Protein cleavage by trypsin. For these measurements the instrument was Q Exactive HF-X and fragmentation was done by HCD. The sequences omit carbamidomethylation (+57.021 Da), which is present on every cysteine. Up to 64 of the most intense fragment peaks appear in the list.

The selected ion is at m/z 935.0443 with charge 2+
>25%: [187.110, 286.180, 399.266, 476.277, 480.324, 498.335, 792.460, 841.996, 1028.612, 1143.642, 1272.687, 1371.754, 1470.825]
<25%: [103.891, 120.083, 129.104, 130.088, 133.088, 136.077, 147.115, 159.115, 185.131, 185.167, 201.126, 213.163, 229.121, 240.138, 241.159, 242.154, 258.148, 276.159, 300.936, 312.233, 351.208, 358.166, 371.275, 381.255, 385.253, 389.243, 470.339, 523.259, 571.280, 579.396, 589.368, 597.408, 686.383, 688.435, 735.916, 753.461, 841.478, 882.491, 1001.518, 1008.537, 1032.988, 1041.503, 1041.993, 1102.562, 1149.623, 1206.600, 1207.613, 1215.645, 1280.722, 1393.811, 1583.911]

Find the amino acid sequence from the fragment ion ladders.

The precursor ion at m/z 935.0443 carries charge 2+, so its neutral mass is 1868.074 Da.

y series from the C-terminal end, starting value H2O + H+ (19.018):
y1 147.115: +128.097 = K
y2 276.159: +129.044 = E
y3 389.243: +113.084 = L/I
y4 476.277: +87.034 = S
y5 589.368: +113.091 = L/I
y6 688.435: +99.067 = V
y 1028.612: +340.177 = residues left unassigned
y 1143.642: +115.030 = D
y 1272.687: +129.045 = E
y 1371.754: +99.067 = V
y 1470.825: +99.071 = V
y 1583.911: +113.086 = L/I
From the final y ion to the full peptide (MH+): 285.17 = residues left unassigned

b ions: N-terminus first, starting mass one proton (1.007):
b2 187.110: +186.103 = perhaps S + V (order unknown)
b3 286.180: +99.070 = V
b4 399.266: +113.086 = L/I
b5 498.335: +99.069 = V
b6 597.408: +99.073 = V
b8 841.478: +244.070 = perhaps D + E, or M(+15.99) + P (order unknown)
b 1280.722: +439.244 = residues left unassigned
b 1393.811: +113.089 = L/I

These singly charged ions give only part of the sequence: [186.103]VLVVED[340.177]VLSLEK. L is written for L/I.

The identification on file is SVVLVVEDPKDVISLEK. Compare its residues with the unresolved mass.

186.103 = SV (calculated 186.100)
340.177 = PKD (calculated 340.175)
Calculated mass 1868.051 Da; observed 1868.074 Da.

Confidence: secure, 99%
Annotation:
  147.115 y1
  276.159 y2
  389.243 y3
  476.277 y4
  589.368 y5
  688.435 y6
  1028.612 y9
  1143.642 y10
  1272.687 y11
  1371.754 y12
  686.383 y12++
  1470.825 y13
  735.916 y13++
  1583.911 y14
  792.460 y14++
  841.996 y15++
  187.110 b2
  286.180 b3
  399.266 b4
  498.335 b5
  597.408 b6
  841.478 b8
  1280.722 b12
  1393.811 b13
  129.104 y1-H2O
  130.088 y1-NH3
  258.148 y2-H2O
  381.255 b4-H2O
  480.324 b5-H2O
  579.396 b6-H2O
  159.115 a2
  470.339 a5
  185.167 int(VL-CO)
  201.126 int(IS)
  213.163 int(VL)
  312.233 int(VVL)
Further peaks fit a co-eluting peptide: DLEVAQLTDENANVALR, charge 2, m/z 935.99; its peaks: b2 229.121, b3 358.166, y9 1001.518, y10 1102.562, y11 1215.645